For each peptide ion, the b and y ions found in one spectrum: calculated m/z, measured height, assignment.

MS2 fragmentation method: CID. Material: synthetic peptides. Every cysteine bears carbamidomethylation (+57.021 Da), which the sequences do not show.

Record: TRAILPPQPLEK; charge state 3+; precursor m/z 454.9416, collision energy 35
129.582=3 "b2 2+"
147.113=9 "y1"
165.100=1 "b3 2+"
195.123=1 "y3 2+"
221.642=5 "b4 2+"
243.650=16 "y4 2+"
258.156=5 "b2"
276.155=6 "y2"
278.184=102 "b5 2+"
326.711=446 "b6 2+"
329.193=13 "b3"
356.205=27 "y6 2+"
375.237=47 "b7 2+"
389.239=4 "y3"
404.732=1000 "y7 2+"
439.266=245 "b8 2+"
442.277=118 "b4"
461.274=30 "y8 2+"
486.292=135 "y4"
517.816=42 "y9 2+"
544.335=10 "b10 2+"
553.334=65 "y10 2+"
555.361=804 "b5"
608.856=32 "b11 2+"
614.351=29 "y5"
631.385=6 "y11 2+"
652.414=15 "b6"
711.404=329 "y6"
749.467=1 "b7"
808.456=135 "y7"
877.525=7 "b8"
921.540=1 "y8"
1034.625=1 "y9"

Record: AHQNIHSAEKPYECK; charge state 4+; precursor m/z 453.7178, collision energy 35
147.113=12 "y1"
154.075=1 "y2 2+"
169.085=15 "b3 2+"
209.103=247 "b2"
218.597=6 "y3 2+"
226.106=23 "b4 2+"
234.454=11 "b6 3+"
263.465=5 "b7 3+"
282.648=6 "b5 2+"
287.144=2 "b8 3+"
300.128=8 "y4 2+"
307.143=112 "y2"
330.158=6 "b9 3+"
337.162=110 "b3"
342.164=11 "y8 3+"
348.655=311 "y5 2+"
371.174=19 "y9 3+"
372.856=26 "b10 3+"
394.694=55 "b7 2+"
405.207=51 "b11 3+"
412.702=46 "y6 2+"
430.212=291 "b8 2+"
436.186=1000 "y3"
454.555=1 "y11 3+"
459.562=6 "b12 3+"
477.223=36 "y7 2+"
492.570=50 "y12 3+"
494.733=74 "b9 2+"
502.576=91 "b13 3+"
512.742=70 "y8 2+"
535.256=242 "y13 3+"
556.258=603 "y9 2+"
558.781=89 "b10 2+"
564.289=129 "b5"
580.942=81 "y14 3+"
599.249=67 "y4"
607.307=35 "b11 2+"
624.788=144 "y10 2+"
681.330=29 "y11 2+"
696.302=145 "y5"
701.348=13 "b6"
738.351=23 "y12 2+"
753.360=8 "b13 2+"
788.380=5 "b7"
802.380=1 "y13 2+"
824.397=11 "y6"
833.376=1 "b14 2+"
859.417=3 "b8"
953.440=5 "y7"
988.460=15 "b9"
1024.477=3 "y8"
1111.509=4 "y9"
1116.554=1 "b10"

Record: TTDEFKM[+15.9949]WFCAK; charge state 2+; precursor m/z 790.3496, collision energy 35
318.130=83 "b3"
378.181=448 "y3"
435.189=10 "b7 2+"
447.172=236 "b4"
493.733=70 "y7 2+"
525.249=519 "y4"
528.229=32 "b8 2+"
567.267=260 "y8 2+"
594.241=260 "b5"
631.788=448 "y9 2+"
681.778=54 "b10 2+"
689.302=975 "y10 2+"
711.328=733 "y5"
717.297=53 "b11 2+"
722.336=163 "b6"
739.826=331 "y11 2+"
858.364=1000 "y6"
869.371=194 "b7"
986.459=656 "y7"
1055.450=246 "b8"
1133.527=562 "y8"
1202.519=298 "b9"
1262.570=90 "y9"
1362.549=154 "b10"
1377.597=134 "y10"
1433.586=211 "b11"